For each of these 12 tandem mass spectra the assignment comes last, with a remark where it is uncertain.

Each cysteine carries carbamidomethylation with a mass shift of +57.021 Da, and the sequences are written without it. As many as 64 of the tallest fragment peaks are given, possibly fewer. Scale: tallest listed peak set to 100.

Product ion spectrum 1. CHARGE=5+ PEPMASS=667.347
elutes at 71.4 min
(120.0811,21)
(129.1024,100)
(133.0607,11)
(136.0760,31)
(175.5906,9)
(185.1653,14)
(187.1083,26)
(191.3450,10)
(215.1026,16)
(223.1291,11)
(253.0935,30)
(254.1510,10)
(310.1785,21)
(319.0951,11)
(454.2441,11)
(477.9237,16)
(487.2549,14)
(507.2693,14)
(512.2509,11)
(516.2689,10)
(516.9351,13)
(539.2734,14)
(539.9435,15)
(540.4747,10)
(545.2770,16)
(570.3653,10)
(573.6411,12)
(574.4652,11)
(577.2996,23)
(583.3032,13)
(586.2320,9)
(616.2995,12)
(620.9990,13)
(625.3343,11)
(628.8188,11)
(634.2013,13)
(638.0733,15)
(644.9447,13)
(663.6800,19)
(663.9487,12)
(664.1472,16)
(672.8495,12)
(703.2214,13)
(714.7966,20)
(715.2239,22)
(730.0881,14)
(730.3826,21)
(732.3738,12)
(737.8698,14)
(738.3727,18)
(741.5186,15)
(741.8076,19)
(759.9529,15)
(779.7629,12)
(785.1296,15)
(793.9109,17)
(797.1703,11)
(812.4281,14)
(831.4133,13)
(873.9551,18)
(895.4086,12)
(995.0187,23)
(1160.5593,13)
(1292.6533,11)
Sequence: DHLIKQGMKAEHASSLLELASTTKCSSVKY, fairly high
PTMs: only the fixed ones
Chemical formula: C143H238N40O47S2
Stretches of unproven order: D1-H2, L3-A13, L17-E18, S21-C25, S26-V28, K29-Y30
Ions assigned: immonium Y at 136.0760; b2 at 253.0935; y2 at 310.1785; b13^3+ at 487.2549; b14^3+ at 516.2689; b15^3+ at 545.2770; y5 at 583.3032; y11^2+ at 616.2995; y17^3+ at 625.3343; b18^3+ at 663.6800; prec-NH3^5+ at 663.9487; prec-NH3^5+ isotope at 664.1472; y12^2+ at 672.8495; b13^2+ at 730.3826; y14^2+ at 793.9109; b16^2+ at 873.9551; b18^2+ at 995.0187; y10 at 1160.5593

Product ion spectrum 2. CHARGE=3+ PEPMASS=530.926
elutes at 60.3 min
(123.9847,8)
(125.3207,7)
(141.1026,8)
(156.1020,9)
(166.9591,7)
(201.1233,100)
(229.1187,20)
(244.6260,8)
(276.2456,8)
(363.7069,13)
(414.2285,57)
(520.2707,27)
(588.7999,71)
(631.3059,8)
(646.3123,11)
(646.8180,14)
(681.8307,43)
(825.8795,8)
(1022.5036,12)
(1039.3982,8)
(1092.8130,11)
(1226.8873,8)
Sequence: DIADHPDFRFRTT, fairly high
PTMs: none
Chemical formula: C70H103N21O22
Stretches of unproven order: D1-I2, P6-D7, F8-T13
Ions assigned: a2 at 201.1233; b2 at 229.1187; y6^2+ at 414.2285; y8^2+ at 520.2707; y9^2+ at 588.7999; y10^2+ at 646.3123; y10^2+ isotope at 646.8180; y11^2+ at 681.8307; y8-NH3 at 1022.5036

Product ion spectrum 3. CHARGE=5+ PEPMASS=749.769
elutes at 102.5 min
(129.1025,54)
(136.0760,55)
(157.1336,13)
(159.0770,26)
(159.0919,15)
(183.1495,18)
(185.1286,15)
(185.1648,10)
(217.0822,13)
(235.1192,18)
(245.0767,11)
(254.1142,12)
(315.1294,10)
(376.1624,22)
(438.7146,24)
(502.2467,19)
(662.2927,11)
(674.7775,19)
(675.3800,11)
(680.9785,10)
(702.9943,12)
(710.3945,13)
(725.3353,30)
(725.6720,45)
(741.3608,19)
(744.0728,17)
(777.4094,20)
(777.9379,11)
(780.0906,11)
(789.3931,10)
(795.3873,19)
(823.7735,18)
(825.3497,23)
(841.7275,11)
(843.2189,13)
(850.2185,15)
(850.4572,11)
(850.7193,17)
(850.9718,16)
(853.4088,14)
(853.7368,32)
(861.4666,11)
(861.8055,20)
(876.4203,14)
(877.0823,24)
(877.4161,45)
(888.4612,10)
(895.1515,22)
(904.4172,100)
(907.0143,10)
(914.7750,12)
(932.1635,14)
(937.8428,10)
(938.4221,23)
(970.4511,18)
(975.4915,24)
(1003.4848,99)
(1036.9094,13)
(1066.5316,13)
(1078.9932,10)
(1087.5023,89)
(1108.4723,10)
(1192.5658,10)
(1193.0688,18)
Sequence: DSPRLDGYVLASSPIPHSDWNEELKLYAQSHGY, fairly high
PTMs: none
Chemical formula: C168H246N44O54
Stretches of unproven order: D1-G7, P14-I15, P16-H17, S18-L24, A28-S30, H31-Y33
Ions assigned: immonium Y at 136.0760; internal LA-CO at 157.1336; internal AS at 159.0770; immonium W at 159.0919; internal LA at 185.1286; internal PH at 235.1192; y3 at 376.1624; b9^2+ at 502.2467; y6 at 662.2927; y18^3+ at 725.3353; y18^3+ isotope at 725.6720; b7 at 741.3608; b15-H2O^2+ at 777.4094; y20^3+ at 795.3873; y7 at 825.3497; y22^3+ at 853.4088; y22^3+ isotope at 853.7368; a8 at 876.4203; y23^3+ at 877.0823; y23^3+ isotope at 877.4161; b8 at 904.4172; y24^3+ at 914.7750; y8 at 938.4221; y16^2+ at 970.4511; a9 at 975.4915; b9 at 1003.4848; y9 at 1066.5316; y18-NH3^2+ at 1078.9932; y18^2+ at 1087.5023; y20^2+ at 1192.5658; y20^2+ isotope at 1193.0688

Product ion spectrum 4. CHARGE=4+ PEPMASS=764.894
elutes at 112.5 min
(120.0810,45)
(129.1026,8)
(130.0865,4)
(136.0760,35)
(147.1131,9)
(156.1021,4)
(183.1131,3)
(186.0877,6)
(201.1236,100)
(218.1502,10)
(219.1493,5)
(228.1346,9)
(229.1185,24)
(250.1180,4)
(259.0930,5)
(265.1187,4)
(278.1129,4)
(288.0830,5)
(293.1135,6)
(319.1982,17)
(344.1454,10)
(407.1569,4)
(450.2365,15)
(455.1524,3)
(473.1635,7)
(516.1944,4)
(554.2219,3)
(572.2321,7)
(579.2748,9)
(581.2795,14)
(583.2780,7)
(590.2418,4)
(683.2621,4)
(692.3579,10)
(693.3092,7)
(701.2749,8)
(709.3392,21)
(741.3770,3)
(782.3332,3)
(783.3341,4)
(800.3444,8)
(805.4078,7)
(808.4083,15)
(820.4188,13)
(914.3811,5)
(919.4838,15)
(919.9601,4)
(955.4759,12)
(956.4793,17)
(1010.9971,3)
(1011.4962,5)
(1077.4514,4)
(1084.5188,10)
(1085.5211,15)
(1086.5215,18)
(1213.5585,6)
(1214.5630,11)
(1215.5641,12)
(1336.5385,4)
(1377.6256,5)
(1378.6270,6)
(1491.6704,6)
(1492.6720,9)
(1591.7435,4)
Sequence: DIDIFKHLCPELQIDNSVVQLETRSS, fairly high
PTMs: only the fixed ones
Chemical formula: C132H214N36O45S
Stretches of unproven order: D1-I2, I4-L12, I14-V18, T23-S26
Ions assigned: immonium F at 120.0810; a2 at 201.1236; internal VQ at 228.1346; b2 at 229.1185; b3 at 344.1454; y4 at 450.2365; y5 at 579.2748; y6 at 692.3579; b12^2+ at 741.3770; b13^2+ at 805.4078; y7 at 820.4188; y8 at 919.4838; b17-H2O^2+ at 1010.9971; b17-NH3^2+ at 1011.4962

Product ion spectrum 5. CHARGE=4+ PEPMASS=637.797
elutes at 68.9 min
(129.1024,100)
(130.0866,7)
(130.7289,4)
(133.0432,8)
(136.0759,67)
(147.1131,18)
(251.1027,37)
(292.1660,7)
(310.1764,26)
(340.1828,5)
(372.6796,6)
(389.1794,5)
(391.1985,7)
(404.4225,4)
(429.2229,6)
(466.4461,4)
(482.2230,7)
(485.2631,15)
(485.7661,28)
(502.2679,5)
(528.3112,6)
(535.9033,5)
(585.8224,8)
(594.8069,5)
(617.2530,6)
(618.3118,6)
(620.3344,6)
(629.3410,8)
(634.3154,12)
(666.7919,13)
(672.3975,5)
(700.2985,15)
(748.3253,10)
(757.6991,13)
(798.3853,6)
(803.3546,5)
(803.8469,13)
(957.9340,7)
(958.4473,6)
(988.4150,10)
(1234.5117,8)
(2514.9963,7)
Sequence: DYKNLYKQYVNMCKCTEYK, fairly high
PTMs: only the fixed ones
Chemical formula: C112H170N28O34S3
Stretches of unproven order: D1-L5, Y6-Q8, N11-M12, C13-K14, C15-E17
Ions assigned: y1-H2O at 129.1024; y1-NH3 at 130.0866; immonium C(cam) at 133.0432; immonium Y at 136.0759; y1 at 147.1131; a2 at 251.1027; y2-H2O at 292.1660; y2 at 310.1764; b3-H2O at 389.1794; internal NLY at 391.1985; y9^2+ at 617.2530; b5 at 634.3154; y10^2+ at 666.7919; y5 at 700.2985; y11^2+ at 748.3253; y12-H2O^2+ at 803.3546; y12-NH3^2+ at 803.8469; y14^2+ at 957.9340; y7 at 988.4150

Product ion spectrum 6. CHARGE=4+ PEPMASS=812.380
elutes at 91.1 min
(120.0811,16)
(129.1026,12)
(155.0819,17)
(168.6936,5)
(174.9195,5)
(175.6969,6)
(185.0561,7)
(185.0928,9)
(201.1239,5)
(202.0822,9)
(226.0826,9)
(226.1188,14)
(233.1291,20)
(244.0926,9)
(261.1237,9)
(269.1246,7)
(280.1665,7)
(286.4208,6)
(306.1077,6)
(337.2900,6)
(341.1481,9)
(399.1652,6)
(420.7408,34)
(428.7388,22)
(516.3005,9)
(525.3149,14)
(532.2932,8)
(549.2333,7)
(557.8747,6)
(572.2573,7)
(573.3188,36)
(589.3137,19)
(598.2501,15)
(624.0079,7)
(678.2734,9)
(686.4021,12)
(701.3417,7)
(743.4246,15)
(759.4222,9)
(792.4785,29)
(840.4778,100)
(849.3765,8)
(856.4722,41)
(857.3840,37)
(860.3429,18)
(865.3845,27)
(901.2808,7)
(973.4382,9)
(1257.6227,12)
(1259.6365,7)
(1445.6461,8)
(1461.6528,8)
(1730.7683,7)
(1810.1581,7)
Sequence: DPQQEDFLQGRM[Oxidation]PGNPYSSNEPGIGPLMR, fairly high
PTMs: oxidation on M12
Chemical formula: C138H212N40O47S2
Stretches of unproven order: D1-Q3, Q4-E5, D6-F7, Q9-M12, P13-N15, P16-Y17, S18-E21, P26-R29
Ions assigned: immonium F at 120.0811; internal PG at 155.0819; a2 at 185.0928; internal SN at 202.0822; internal NE-H2O at 226.0826; internal PQ at 226.1188; internal PY-CO at 233.1291; internal NE at 244.0926; internal PY at 261.1237; internal PGN at 269.1246; b3 at 341.1481; y8^2+ at 420.7408; y4 at 516.3005; internal PYSSN at 549.2333; y5 at 573.3188; b5 at 598.2501; internal PYSSNE at 678.2734; y6 at 686.4021; y7 at 743.4246; y8 at 840.4778; b7 at 860.3429; b15^2+ at 865.3845; b8 at 973.4382; y12 at 1257.6227; b12 at 1461.6528

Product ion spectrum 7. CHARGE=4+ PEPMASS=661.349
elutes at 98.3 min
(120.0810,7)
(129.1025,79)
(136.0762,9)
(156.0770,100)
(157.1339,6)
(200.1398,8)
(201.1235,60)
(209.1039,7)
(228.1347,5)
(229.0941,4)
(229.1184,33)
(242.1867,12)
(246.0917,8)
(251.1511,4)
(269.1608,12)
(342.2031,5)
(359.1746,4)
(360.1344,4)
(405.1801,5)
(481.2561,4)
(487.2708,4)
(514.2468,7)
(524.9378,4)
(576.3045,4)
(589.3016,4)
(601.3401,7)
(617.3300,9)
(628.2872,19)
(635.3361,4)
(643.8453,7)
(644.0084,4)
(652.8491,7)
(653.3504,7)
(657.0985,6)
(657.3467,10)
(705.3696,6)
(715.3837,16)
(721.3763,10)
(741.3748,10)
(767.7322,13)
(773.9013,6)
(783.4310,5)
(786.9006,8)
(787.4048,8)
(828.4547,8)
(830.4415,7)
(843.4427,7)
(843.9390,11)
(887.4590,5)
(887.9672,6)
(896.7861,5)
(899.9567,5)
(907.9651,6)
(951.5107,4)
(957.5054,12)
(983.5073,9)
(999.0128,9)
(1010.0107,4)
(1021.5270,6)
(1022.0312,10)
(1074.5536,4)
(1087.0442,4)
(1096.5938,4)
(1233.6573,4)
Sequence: DLLKMNIELMHAHINKLNNMLH, high
PTMs: none
Chemical formula: C115H192N34O31S3
Stretches of unproven order: D1-L2, N19-M20
Ions assigned: y1 at 156.0770; internal NI-CO at 200.1398; a2 at 201.1235; internal HA at 209.1039; internal NI at 228.1347; internal NN at 229.0941; b2 at 229.1184; internal LK at 242.1867; internal MN at 246.0917; y2-H2O at 251.1511; y2 at 269.1608; b3 at 342.2031; internal MNI at 359.1746; internal NNM at 360.1344; y12^3+ at 481.2561; internal LKMN at 487.2708; y4 at 514.2468; y13^3+ at 524.9378; b5 at 601.3401; y10^2+ at 617.3300; y5 at 628.2872; y11^2+ at 652.8491; y11^2+ isotope at 653.3504; prec-NH3^4+ at 657.0985; prec-NH3^4+ isotope at 657.3467; b12^2+ at 705.3696; b6 at 715.3837; y12^2+ at 721.3763; y6 at 741.3748; y19^3+ at 767.7322; b13^2+ at 773.9013; y13^2+ at 786.9006; y13^2+ isotope at 787.4048; b14^2+ at 830.4415; y14^2+ at 843.4427; y14^2+ isotope at 843.9390; b15^2+ at 887.4590; b15^2+ isotope at 887.9672; y15^2+ at 907.9651; b16^2+ at 951.5107; b8 at 957.5054; y8 at 983.5073; y17^2+ at 1021.5270; y17^2+ isotope at 1022.0312; y18^2+ at 1087.0442; y9 at 1096.5938; y10 at 1233.6573

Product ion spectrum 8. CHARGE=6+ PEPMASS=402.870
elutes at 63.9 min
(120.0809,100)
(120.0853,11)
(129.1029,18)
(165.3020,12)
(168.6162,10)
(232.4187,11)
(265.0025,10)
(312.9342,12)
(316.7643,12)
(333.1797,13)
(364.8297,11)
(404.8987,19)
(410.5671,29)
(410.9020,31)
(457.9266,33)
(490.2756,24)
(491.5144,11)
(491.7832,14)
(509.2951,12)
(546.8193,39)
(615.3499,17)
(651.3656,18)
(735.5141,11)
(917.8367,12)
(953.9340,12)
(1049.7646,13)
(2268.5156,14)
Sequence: DPNHVTDDFAAHLTLEHRAPR, low
Ions assigned: immonium F at 120.0809; y10^3+ at 410.5671; y10^3+ isotope at 410.9020; y12^3+ at 457.9266; y8^2+ at 490.2756; y9^2+ at 546.8193; y10^2+ at 615.3499

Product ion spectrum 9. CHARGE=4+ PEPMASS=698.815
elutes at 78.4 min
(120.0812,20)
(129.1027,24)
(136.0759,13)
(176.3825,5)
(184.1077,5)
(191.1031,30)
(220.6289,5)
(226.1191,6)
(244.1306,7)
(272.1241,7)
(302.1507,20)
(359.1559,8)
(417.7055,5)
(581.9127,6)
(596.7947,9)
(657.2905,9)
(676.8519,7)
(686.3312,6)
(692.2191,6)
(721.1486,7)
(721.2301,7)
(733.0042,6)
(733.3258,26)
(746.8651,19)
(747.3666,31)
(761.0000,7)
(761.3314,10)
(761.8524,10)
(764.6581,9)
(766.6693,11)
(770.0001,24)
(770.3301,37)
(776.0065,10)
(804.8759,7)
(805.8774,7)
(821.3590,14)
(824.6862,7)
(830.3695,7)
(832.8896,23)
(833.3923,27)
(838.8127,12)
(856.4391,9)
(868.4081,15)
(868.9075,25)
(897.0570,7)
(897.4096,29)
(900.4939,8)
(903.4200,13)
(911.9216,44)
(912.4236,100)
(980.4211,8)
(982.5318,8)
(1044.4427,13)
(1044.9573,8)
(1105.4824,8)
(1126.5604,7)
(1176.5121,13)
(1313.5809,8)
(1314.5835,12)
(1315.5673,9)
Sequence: DRNLMSCVEAHPCAFNGAGHTYITA, fairly high
PTMs: only the fixed ones
Chemical formula: C117H178N36O38S3
Stretches of unproven order: D1-E9, P12-A14, F15-G17, A18-G19, H20-T21, T24-A25
Ions assigned: immonium F at 120.0812; immonium Y at 136.0759; y2 at 191.1031; b11^2+ at 657.2905; b21^3+ at 776.0065; b14^2+ at 821.3590; b22^3+ at 830.3695; b17^2+ at 980.4211; b19^2+ at 1044.4427; b9 at 1105.4824; b10 at 1176.5121; b11 at 1313.5809; b11 isotope at 1314.5835

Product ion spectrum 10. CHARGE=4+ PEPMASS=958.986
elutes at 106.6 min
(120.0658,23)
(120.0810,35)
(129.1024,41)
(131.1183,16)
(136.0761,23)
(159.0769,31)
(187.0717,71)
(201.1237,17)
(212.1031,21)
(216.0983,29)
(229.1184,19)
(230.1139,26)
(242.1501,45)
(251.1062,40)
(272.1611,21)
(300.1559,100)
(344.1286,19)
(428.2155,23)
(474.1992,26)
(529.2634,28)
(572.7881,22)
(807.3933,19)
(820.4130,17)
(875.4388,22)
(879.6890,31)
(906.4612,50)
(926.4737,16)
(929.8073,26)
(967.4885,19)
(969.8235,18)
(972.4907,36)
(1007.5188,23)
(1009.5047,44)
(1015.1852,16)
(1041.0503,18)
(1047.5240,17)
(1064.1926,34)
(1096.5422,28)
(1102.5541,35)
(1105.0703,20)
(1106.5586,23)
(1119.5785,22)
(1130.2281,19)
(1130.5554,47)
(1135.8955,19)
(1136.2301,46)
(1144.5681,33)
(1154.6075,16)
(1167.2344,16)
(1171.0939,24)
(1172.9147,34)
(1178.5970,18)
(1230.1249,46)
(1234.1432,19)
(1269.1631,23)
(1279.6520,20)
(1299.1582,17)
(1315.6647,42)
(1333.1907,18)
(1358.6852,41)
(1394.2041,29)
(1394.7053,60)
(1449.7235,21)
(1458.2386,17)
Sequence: DAIQTNFQQASAVGSSSRAQQALSELHTVEKAVEMT, fairly high
PTMs: none
Chemical formula: C160H262N48O59S
Stretches of unproven order: D1-A2, S11-A12, G14-L26, E30-E34
Ions assigned: y1 at 120.0658; immonium F at 120.0810; a2 at 159.0769; b2 at 187.0717; internal LS at 201.1237; internal QT-H2O at 212.1031; internal TN at 216.0983; internal VE at 229.1184; internal QT at 230.1139; internal IQ at 242.1501; y2 at 251.1062; a3 at 272.1611; b3 at 300.1559; b4 at 428.2155; b5 at 529.2634; y10^2+ at 572.7881; y7 at 807.3933; y23^3+ at 820.4130; y8 at 906.4612; y27^3+ at 929.8073; y28^3+ at 972.4907; y9 at 1007.5188; b29^3+ at 1009.5047; y29^3+ at 1015.1852; y30^3+ at 1064.1926; y32^3+ at 1135.8955; y32^3+ isotope at 1136.2301; y10 at 1144.5681; y23^2+ at 1230.1249; y24^2+ at 1279.6520; y26^2+ at 1358.6852; y27^2+ at 1394.2041; y27^2+ isotope at 1394.7053; y28-NH3^2+ at 1449.7235; y28^2+ at 1458.2386

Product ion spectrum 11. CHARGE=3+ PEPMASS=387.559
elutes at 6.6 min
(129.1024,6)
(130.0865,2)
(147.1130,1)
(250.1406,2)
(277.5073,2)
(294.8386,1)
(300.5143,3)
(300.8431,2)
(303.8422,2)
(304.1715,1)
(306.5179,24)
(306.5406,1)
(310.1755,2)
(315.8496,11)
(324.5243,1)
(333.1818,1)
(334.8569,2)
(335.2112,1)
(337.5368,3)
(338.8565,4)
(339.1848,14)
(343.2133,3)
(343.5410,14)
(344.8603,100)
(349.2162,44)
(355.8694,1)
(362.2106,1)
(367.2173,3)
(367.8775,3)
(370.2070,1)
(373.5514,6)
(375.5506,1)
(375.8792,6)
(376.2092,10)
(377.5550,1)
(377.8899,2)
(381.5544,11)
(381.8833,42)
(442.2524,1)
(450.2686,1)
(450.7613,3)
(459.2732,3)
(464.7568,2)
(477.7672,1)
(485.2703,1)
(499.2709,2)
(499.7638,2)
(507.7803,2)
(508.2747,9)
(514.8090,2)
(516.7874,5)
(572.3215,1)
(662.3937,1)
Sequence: DARRGKRSSK, low
Ions assigned: y1-H2O at 129.1024; y1-NH3 at 130.0865; y1 at 147.1130; b4^2+ at 250.1406; y9^3+ at 349.2162; prec-H2O^3+ at 381.5544; prec-NH3^3+ at 381.8833; y4-H2O at 459.2732; b4 at 499.2709; b9^2+ at 507.7803; y9-NH3^2+ at 514.8090; y6 at 662.3937

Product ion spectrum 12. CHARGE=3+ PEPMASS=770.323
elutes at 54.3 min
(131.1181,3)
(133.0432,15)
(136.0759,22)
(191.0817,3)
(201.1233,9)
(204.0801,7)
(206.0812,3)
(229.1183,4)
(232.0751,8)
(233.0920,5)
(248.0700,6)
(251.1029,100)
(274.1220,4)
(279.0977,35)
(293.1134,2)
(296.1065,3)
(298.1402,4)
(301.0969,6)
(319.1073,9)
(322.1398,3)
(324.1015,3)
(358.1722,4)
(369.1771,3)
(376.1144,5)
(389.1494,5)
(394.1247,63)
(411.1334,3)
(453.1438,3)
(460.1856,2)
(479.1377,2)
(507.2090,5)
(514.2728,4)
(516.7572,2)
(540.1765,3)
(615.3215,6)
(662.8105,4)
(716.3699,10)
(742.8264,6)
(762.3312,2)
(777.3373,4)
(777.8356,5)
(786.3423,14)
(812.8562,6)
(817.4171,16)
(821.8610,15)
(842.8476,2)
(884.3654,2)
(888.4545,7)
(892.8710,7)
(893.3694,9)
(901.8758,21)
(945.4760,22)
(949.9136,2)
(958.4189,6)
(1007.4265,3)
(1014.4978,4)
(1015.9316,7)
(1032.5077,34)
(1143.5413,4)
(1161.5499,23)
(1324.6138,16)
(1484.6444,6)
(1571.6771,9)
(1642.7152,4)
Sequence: DYDLCASCYESGATTTRHTT, high
PTMs: only the fixed ones
Chemical formula: C93H141N27O38S2
Stretches of unproven order: D1-Y2, H18-T20
Ions assigned: immonium C(cam) at 133.0432; immonium Y at 136.0759; internal DL-CO at 201.1233; internal CA-CO at 204.0801; internal DL at 229.1183; internal CA at 232.0751; internal SC at 248.0700; a2 at 251.1029; internal LC at 274.1220; b2 at 279.0977; internal YE at 293.1134; internal CY-CO at 296.1065; internal CAS-H2O at 301.0969; internal CAS at 319.1073; internal CY at 324.1015; y3 at 358.1722; b3-H2O at 376.1144; internal DLC at 389.1494; b3 at 394.1247; internal SCY at 411.1334; internal CYE at 453.1438; internal DLCA at 460.1856; internal CASC at 479.1377; b4 at 507.2090; y4 at 514.2728; y10^2+ at 516.7572; internal SCYE at 540.1765; y5 at 615.3215; y12^2+ at 662.8105; y6 at 716.3699; y13^2+ at 742.8264; y14-H2O^2+ at 777.3373; y14-NH3^2+ at 777.8356; y14^2+ at 786.3423; y15-H2O^2+ at 812.8562; y7 at 817.4171; y15^2+ at 821.8610; y8 at 888.4545; y16-H2O^2+ at 892.8710; y16-NH3^2+ at 893.3694; y16^2+ at 901.8758; y9 at 945.4760; y17-NH3^2+ at 949.9136; y17^2+ at 958.4189; y18-NH3^2+ at 1007.4265; y10-H2O at 1014.4978; y18^2+ at 1015.9316; y10 at 1032.5077; y11-H2O at 1143.5413; y11 at 1161.5499; y12 at 1324.6138; y13 at 1484.6444; y14 at 1571.6771; y15 at 1642.7152

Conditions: Peptides were generated by digestion with Asp-N. Tandem mass spectra were obtained on Orbitrap Exploris 480 by means of HCD fragmentation.